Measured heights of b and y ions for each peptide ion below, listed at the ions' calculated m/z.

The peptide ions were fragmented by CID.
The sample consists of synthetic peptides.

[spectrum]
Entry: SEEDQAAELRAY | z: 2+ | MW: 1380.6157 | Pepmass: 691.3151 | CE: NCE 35
m/z (Th)	norm. int.	Annotation
217.082	0.09	b2
253.118	0.21	y2
346.124	0.07	b3
361.695	0.01	y6 2+
409.219	0.95	y3
461.151	0.13	b4
522.303	0.81	y4
565.260	0.62	b10 2+
583.278	0.24	y10 2+
589.210	0.19	b5
600.778	1.00	b11 2+
651.346	0.73	y5
660.247	0.35	b6
722.383	0.73	y6
731.284	0.24	b7
793.420	0.44	y7
860.327	0.37	b8
921.479	0.16	y8
973.411	0.43	b9
1036.506	0.17	y9
1129.512	0.44	b10
1165.548	0.14	y10
1200.549	0.08	b11

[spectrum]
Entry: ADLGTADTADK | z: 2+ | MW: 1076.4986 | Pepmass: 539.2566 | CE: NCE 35
m/z (Th)	norm. int.	Annotation
187.071	0.07	b2
262.140	0.06	y2
300.155	0.18	b3
333.177	0.03	y3
357.177	0.11	b4
434.225	0.10	y4
446.225	0.80	y9 2+
458.225	0.22	b5
503.738	0.08	y10 2+
529.262	0.18	b6
549.251	0.24	y5
620.289	0.58	y6
644.289	0.06	b7
721.336	0.40	y7
745.336	0.03	b8
778.358	1.00	y8
816.373	0.06	b9
891.442	0.25	y9
931.400	0.08	b10

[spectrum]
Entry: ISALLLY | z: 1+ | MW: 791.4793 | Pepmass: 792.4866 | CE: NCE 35
m/z (Th)	norm. int.	Annotation
272.160	0.04	b3
295.165	0.02	y2
385.245	0.20	b4
408.249	0.02	y3
498.329	0.61	b5
592.370	0.02	y5
611.413	1.00	b6
679.403	0.02	y6

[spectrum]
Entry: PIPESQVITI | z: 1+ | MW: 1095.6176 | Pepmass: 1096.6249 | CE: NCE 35
m/z (Th)	norm. int.	Annotation
437.239	0.08	b4
524.271	0.06	b5
652.330	0.14	b6
660.393	0.02	y6
751.398	0.71	b7
864.483	1.00	b8
886.488	0.65	y8
965.530	0.55	b9

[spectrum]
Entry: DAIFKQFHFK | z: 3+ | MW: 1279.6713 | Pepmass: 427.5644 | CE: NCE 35
m/z (Th)	norm. int.	Annotation
147.113	0.04	y1
187.071	0.17	b2
216.124	0.02	y3 2+
289.658	0.01	y4 2+
294.181	0.10	y2
300.155	0.07	b3
352.192	0.01	b6 2+
353.687	0.03	y5 2+
417.735	0.20	y6 2+
431.240	0.02	y3
447.224	0.01	b4
491.269	0.75	y7 2+
494.256	0.05	b8 2+
547.811	1.00	y8 2+
567.790	0.06	b9 2+
575.319	0.07	b5
578.309	0.06	y4
583.329	0.09	y9 2+
706.367	0.08	y5
834.462	0.03	y6

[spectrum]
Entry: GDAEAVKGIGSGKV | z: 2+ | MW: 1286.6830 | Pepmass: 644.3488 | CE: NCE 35
m/z (Th)	norm. int.	Annotation
244.093	0.04	b3
246.181	0.02	y2
303.203	0.02	y3
373.135	0.05	b4
390.235	0.04	y4
444.173	0.10	b5
447.256	0.18	y5
458.285	0.07	y10 2+
522.806	0.07	y11 2+
543.241	0.18	b6
558.325	1.00	y12 2+
560.340	0.04	y6
585.809	0.05	b13 2+
615.838	0.03	y13 2+
617.362	0.38	y7
671.336	0.02	b7
728.357	0.08	b8
745.457	0.31	y8
841.441	0.26	b9
844.525	0.19	y9
898.463	0.07	b10
915.562	0.20	y10
985.495	0.05	b11
1042.516	0.07	b12
1044.605	0.03	y11
1170.611	0.01	b13

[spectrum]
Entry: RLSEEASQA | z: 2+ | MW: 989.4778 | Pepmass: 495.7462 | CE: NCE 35
m/z (Th)	norm. int.	Annotation
218.114	0.15	y2
270.192	0.06	b2
305.146	0.20	y3
343.677	0.33	b6 2+
357.224	0.05	b3
376.183	0.08	y4
387.193	0.70	b7 2+
451.222	1.00	b8 2+
486.267	0.83	b4
505.225	0.02	y5
615.310	0.26	b5
634.268	0.02	y6
686.347	0.89	b6
721.300	0.02	y7
773.379	0.44	b7
901.437	0.05	b8

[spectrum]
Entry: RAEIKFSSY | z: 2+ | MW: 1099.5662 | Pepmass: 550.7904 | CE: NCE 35
m/z (Th)	norm. int.	Annotation
182.081	0.25	y1
228.146	0.04	b2
269.113	0.37	y2
299.687	0.04	b5 2+
316.158	0.01	y5 2+
356.145	0.14	y3
357.188	0.47	b3
372.700	0.02	y6 2+
373.221	0.16	b6 2+
416.737	0.34	b7 2+
437.221	0.13	y7 2+
460.253	0.24	b8 2+
470.272	0.71	b4
503.214	0.11	y4
598.367	1.00	b5
631.309	0.16	y5
744.393	0.19	y6
745.436	0.70	b6
832.468	0.25	b7
873.435	0.02	y7
919.500	0.10	b8
944.472	0.06	y8

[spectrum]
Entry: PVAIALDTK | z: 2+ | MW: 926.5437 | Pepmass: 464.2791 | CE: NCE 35
m/z (Th)	norm. int.	Annotation
197.128	0.22	b2
248.160	0.35	y2
268.166	0.22	b3
363.187	0.06	y3
381.250	0.09	b4
415.753	0.03	y8 2+
452.287	0.13	b5
476.271	0.09	y4
547.309	0.27	y5
565.371	0.07	b6
660.393	0.18	y6
680.398	0.39	b7
731.430	1.00	y7
781.445	0.02	b8
830.498	0.09	y8

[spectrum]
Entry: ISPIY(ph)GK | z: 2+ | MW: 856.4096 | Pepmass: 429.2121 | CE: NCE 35
m/z (Th)	norm. int.	Annotation
201.123	0.14	b2
329.154	1.00	y5 2+
372.670	0.03	y6 2+
447.164	0.01	y3
657.301	0.40	y5
744.333	0.02	y6

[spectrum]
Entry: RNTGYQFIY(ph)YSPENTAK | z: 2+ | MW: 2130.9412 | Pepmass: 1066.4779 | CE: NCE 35
m/z (Th)	norm. int.	Annotation
319.198	0.03	y3
372.199	0.02	b3
429.220	0.03	b4
433.241	0.18	y4
455.219	0.01	y8 2+
562.283	0.04	y5
576.734	0.01	y9 2+
592.284	0.17	b5
612.266	0.03	b9 2+
633.276	0.01	y10 2+
659.336	0.57	y6
693.798	0.07	b10 2+
706.810	0.01	y11 2+
720.342	0.42	b6
737.314	0.02	b11 2+
746.368	0.41	y7
785.840	0.02	b12 2+
850.361	0.05	b13 2+
852.371	0.05	y13 2+
867.411	0.33	b7
880.882	0.03	y14 2+
907.383	0.01	b14 2+
909.431	0.33	y8
931.406	0.04	y15 2+
957.907	0.08	b15 2+
980.495	1.00	b8
988.427	0.11	y16 2+
993.425	0.19	b16 2+
1152.461	0.56	y9
1223.525	0.41	b9
1265.545	0.17	y10
1386.588	0.46	b10
1412.613	0.29	y11
1473.620	0.29	b11
1540.672	0.01	y12
1570.673	0.01	b12
1699.715	0.22	b13
1703.735	0.06	y13
1760.757	0.08	y14
1813.758	0.08	b14
1861.804	0.11	y15
1914.806	0.02	b15
1985.843	0.03	b16

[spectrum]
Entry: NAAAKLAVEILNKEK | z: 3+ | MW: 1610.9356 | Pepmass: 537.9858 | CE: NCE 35
m/z (Th)	norm. int.	Annotation
186.087	0.01	b2
228.632	0.04	b5 2+
257.124	0.01	b3
259.650	0.01	y4 2+
276.155	0.06	y2
316.192	0.04	y5 2+
328.162	0.02	b4
370.227	0.02	b8 2+
372.734	0.19	y6 2+
404.250	0.06	y3
434.748	0.07	b9 2+
437.256	0.16	y7 2+
456.257	0.15	b5
486.790	0.17	y8 2+
491.290	1.00	b10 2+
518.293	0.35	y4
522.308	0.32	y9 2+
547.832	0.05	b11 2+
569.341	0.10	b6
578.850	0.49	y10 2+
604.854	0.05	b12 2+
631.377	0.32	y5
640.378	0.11	b7
642.898	0.12	y11 2+
668.901	0.12	b13 2+
678.417	0.10	y12 2+
713.935	0.09	y13 2+
733.422	0.14	b14 2+
739.446	0.09	b8
744.461	0.19	y6
749.454	0.42	y14 2+
868.489	0.14	b9
873.504	0.12	y7
972.572	0.04	y8
981.573	0.04	b10
1043.609	0.02	y9
1094.657	0.01	b11

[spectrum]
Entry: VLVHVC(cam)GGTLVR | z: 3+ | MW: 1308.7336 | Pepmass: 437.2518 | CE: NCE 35
m/z (Th)	norm. int.	Annotation
213.160	0.15	b2
274.187	0.02	y2
354.697	0.03	b6 2+
381.700	0.02	y7 2+
387.271	0.03	y3
431.234	0.27	y8 2+
449.287	0.01	b4
462.242	0.02	b9 2+
488.319	0.03	y4
499.764	0.02	y9 2+
545.341	0.01	y5
549.298	1.00	y10 2+
602.362	0.03	y6
605.840	0.21	y11 2+
861.461	0.01	y8

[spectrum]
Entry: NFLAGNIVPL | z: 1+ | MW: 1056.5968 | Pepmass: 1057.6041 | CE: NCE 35
m/z (Th)	norm. int.	Annotation
328.223	0.02	y3
375.203	0.03	b3
446.240	0.04	b4
503.261	0.01	b5
555.350	0.05	y5
612.372	0.02	y6
617.304	0.06	b6
683.409	0.03	y7
730.388	1.00	b7
796.493	0.04	y8
829.457	0.65	b8
926.509	0.01	b9